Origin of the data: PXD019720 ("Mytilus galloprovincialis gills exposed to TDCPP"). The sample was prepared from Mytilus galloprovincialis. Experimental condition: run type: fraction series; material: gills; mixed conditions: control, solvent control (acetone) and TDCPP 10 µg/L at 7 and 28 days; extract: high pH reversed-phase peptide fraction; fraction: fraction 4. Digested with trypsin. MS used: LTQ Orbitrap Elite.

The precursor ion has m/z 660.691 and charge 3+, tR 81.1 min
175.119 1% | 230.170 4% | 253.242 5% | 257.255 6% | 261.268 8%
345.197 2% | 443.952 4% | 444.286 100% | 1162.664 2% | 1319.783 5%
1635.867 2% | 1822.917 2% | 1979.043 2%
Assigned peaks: 175.119: y1 +R, 1635.867: y13, 345.197: b1 +(tmt)-N(deam), 230.170: tag ion
Peptide call: (tmt)-N(deam)GK(tmt)DNMANSTITVR 60%